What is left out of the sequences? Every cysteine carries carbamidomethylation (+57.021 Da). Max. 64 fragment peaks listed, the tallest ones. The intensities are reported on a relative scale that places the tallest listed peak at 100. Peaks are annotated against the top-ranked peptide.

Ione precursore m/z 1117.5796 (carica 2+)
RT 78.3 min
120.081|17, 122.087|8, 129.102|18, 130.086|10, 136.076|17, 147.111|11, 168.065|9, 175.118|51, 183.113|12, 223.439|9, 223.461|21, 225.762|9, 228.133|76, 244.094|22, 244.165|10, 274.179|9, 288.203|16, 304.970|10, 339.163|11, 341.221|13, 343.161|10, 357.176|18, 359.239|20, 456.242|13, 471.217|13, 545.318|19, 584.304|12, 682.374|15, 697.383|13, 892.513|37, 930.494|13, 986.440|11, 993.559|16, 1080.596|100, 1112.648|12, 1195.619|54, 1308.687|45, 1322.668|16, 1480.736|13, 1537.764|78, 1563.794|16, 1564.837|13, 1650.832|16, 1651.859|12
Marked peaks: 175.12 = y1; 288.20 = y2; 359.24 = y3; 545.32 = y4; 682.37 = y5; 892.51 = y7; 993.56 = y8; 1080.60 = y9; 1195.62 = y10; 1308.69 = y11; 1480.74 = y13; 1537.76 = y14; 1650.83 = y15; 228.13 = b3; 341.22 = b4; 456.24 = b5; 584.30 = b6; 697.38 = b7; 244.09 = internal DQ; 343.16 = internal LGGD; 357.18 = internal IDQ
Sequences that fit:
1. GAVIDQLGGDLN(deam)STPLHWAIR (confidence 99%)
Chemical formula: C99H156N28O31; Precursor mass error: -2.0 ppm; Intensity explained: 69%; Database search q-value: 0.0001; Organism: Mus musculus; Precursor neutral mass: 2233.145 Da; Residues the ladder does not order: G1-V3, G9-D10, P15-L16

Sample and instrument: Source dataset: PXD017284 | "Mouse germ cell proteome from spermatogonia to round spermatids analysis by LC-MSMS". Sample source (organism): Mus musculus. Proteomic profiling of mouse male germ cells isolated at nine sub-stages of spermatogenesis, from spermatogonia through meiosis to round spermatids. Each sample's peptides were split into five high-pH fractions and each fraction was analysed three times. Sample conditions: material: male germ cells; fraction: fraction 3. Proteolytic enzyme: trypsin. Note that the data were acquired on Q Exactive HF with HCD fragmentation.